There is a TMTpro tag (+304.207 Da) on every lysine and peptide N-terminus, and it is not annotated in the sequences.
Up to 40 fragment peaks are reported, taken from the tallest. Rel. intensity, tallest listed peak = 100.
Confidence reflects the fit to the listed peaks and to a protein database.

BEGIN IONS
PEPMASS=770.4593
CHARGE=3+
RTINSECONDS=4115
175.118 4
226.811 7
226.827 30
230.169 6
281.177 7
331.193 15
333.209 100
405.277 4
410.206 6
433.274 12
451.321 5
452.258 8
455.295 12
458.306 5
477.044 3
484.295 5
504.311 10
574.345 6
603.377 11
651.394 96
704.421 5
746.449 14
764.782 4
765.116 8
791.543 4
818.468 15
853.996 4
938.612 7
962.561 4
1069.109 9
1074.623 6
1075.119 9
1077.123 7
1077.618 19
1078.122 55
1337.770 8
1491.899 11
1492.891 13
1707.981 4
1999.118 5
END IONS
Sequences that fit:
- QAVTNPQNTLFAIKR 99%
Calculated mass: 2308.3512 Da
Error: +2.1 ppm
Explained intensity: 22%
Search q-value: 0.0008
Observed mass: 2308.356 Da
Stretches of unproven order: P6-L10, A12-K14
Ions assigned:
175.12: y1
405.28: a1
433.27: b1
504.31: b2
603.38: b3
704.42: b4
746.45: y10 2+
764.78: p-NH3 3+
765.12: p-NH3 3+ isotope
791.54: y4
818.47: b5
854.00: y12 2+
938.61: y5
1491.90: y10
1492.89: y10 isotope

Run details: The digestion used trypsin. Mass spectrometer used: Orbitrap Fusion Lumos.